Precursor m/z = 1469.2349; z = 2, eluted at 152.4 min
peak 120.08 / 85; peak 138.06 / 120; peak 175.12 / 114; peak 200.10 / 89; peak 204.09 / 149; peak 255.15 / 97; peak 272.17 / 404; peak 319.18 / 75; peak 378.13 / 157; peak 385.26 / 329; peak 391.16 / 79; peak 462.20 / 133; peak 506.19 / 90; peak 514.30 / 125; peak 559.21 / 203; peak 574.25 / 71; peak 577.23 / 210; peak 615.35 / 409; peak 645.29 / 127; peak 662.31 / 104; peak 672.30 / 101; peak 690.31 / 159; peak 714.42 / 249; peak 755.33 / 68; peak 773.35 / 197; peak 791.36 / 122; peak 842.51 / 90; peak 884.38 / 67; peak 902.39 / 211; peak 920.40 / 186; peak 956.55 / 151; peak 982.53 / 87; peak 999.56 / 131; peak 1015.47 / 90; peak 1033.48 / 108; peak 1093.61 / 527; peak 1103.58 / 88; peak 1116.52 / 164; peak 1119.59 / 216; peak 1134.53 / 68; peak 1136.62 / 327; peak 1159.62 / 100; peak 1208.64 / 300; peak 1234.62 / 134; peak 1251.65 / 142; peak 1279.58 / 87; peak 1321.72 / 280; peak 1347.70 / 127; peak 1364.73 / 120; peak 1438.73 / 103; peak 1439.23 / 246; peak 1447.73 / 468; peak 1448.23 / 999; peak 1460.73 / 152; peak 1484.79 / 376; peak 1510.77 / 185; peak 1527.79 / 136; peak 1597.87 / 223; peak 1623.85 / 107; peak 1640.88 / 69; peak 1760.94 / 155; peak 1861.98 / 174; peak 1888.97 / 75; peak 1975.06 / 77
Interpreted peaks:
y1 +R: 175.12
y2 +P: 272.17
y3 +L: 385.26
y4 +E: 514.30
y5 +T: 615.35
y6 +V: 714.42
y8 +NK[+43.0058]: 999.56
y9 +H: 1136.62
y10 +D: 1251.65
y11 +L: 1364.73
y12 +Y: 1527.79
y13 +L: 1640.88
b3 +AGA: 200.10
b5 +FD: 462.20
b6 +D: 577.23
b7 +L: 690.31
b8 +T: 791.36
b9 +E: 920.40
b10 +L: 1033.48
b11 +T: 1134.53
y2-NH3: 255.15
y8-NH3: 982.53
y9-NH3: 1119.59
y10-NH3: 1234.62
y11-NH3: 1347.70
y12-NH3: 1510.77
y13-NH3: 1623.85
b6-H2O: 559.21
b7-H2O: 672.30
b8-H2O: 773.35
b9-H2O: 902.39
b10-H2O: 1015.47
b11-H2O: 1116.52
b12-H2O: 1279.58
a7: 662.31
precursor-NH3^2: 1460.73
int(FDD): 378.13
int(GAFD): 391.16
imm(F): 120.08
Best match: AGAFDDLTELTYLYLDHNK[+43.0058]VTELPR
Confidence in the match: good, 90%
Competing matches: n/a
Modifications: carbamylation on K19; Chemical formula: C132H201N33O43; Theoretical neutral mass: 2936.4556 Da; Precursor mass error: -0.1 ppm; Bond coverage: 20 of 24; Source protein: Chondroadherin (CHAD, O15335); Precursor neutral mass: 2936.455 Da; Order not fixed by the main ion series: A1-A3, F4-D5, N18-K19

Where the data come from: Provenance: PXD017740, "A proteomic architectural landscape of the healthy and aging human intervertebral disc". Sampled organism(s): Homo sapiens. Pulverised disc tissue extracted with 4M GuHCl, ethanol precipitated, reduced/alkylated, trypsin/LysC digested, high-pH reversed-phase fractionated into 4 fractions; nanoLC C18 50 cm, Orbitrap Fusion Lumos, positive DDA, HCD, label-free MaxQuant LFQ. Digestion of the proteins employed trypsin. The fragmentation method was HCD, and the measurements were made on Orbitrap Fusion Lumos.